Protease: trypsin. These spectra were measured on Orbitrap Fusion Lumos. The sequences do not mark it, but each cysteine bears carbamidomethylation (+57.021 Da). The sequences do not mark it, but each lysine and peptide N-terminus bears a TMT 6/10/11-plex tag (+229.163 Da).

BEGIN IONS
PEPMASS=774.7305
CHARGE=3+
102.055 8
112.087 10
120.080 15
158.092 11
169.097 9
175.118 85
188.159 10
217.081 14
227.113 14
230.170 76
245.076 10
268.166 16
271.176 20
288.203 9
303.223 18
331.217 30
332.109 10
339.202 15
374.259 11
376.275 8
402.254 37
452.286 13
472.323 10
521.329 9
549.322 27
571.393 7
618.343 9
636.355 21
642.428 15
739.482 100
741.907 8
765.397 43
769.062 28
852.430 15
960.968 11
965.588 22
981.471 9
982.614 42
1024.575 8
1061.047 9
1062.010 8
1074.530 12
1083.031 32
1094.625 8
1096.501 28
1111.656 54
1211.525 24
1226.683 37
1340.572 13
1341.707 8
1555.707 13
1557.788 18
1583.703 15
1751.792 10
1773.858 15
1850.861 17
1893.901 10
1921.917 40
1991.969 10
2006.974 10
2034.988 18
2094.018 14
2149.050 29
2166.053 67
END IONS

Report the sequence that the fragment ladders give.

Neutral mass 2321.170 Da (precursor m/z 774.7305, 3+).

The y series is read from the C-terminus and starts from water plus a proton (19.018):
y1 175.118: +156.100 = R
y2 288.203: +113.085 = L/I
y4 472.323: +184.120 = possibly A + L/I (order not shown)
y5 571.393: +99.070 = V
y6 642.428: +71.035 = A
y7 739.482: +97.054 = P
y9 982.614: +243.132 = possibly R + S (order not shown)
y10 1111.656: +129.042 = E
y11 1226.683: +115.027 = D
y12 1341.707: +115.024 = D
y14 1557.788: +216.081 = possibly D + T, or E + S (order not shown)
y16 1773.858: +216.070 = possibly D + T, or E + S (order not shown)
y18 1991.969: +218.111 = possibly A + F (order not shown)
From the final y ion to the whole peptide (MH+): 330.21 = T with the terminal +229.16

b ions read from the N-terminal end; the starting point is a proton (1.007):
b1 331.217: +330.210 = T with the terminal +229.16
b2 402.254: +71.037 = A
b3 549.322: +147.068 = F
b4 636.355: +87.033 = S
b5 765.397: +129.042 = E
b6 852.430: +87.033 = S
b7 981.471: +129.041 = E
b8 1096.501: +115.030 = D
b9 1211.525: +115.024 = D
b10 1340.572: +129.047 = E
b12 1583.703: +243.131 = possibly R + S (order not shown)
b14 1751.792: +168.089 = possibly A + P (order not shown)
b15 1850.861: +99.069 = V
b17 2034.988: +184.127 = possibly A + L/I (order not shown)
Step from the last b ion to MH+ less water: 269.18 = possibly L/I + R (order not shown)

Putting the steps together: TAFSESEDDE[243.131]PAV[184.127]LR. This is not a full sequence. I and L are not distinguished.

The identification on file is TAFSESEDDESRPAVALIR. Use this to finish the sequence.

The gap of 243.131 is SR, calculated 243.133.
The gap of 184.127 is AL, calculated 184.121.
Calculated mass 2321.170 Da; observed 2321.170 Da.

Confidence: 99%
Peaks accounted for: 739.482 y7, 175.118 y1, 230.170 intact tag, 1111.656 y10, 765.397 b5, 982.614 y9, 402.254 b2, 1226.683 y11, 331.217 b1, 1096.501 b8, 769.062 precursor-NH3 3+, 549.322 b3, 1211.525 b9, 965.588 y9-NH3, 636.355 b4, 271.176 y2-NH3, 1557.788 y14, 2034.988 b17, 303.223 a1, 1850.861 b15, 268.166 internal PAV, 339.202 internal PAVA, 1773.858 y16, 852.430 b6, 642.428 y6, 1583.703 b12, 120.080 imm(F), 217.081 internal SE, 452.286 internal PAVAL, 1340.572 b10, 1555.707 a12, 1074.530 b18 2+, 374.259 a2, 158.092 y1-NH3, 960.968 y17 2+, 332.109 internal SED, 2006.974 a17, 245.076 internal ED, 1991.969 y18, 1751.792 b14, 472.323 y4, 112.087 imm(R-NH3), 288.203 y2, 521.329 a3, 618.343 b4-H2O, 981.471 b7, 169.097 internal PA, 1341.707 y12, 102.055 imm(E), 1094.625 y10-NH3, 571.393 y5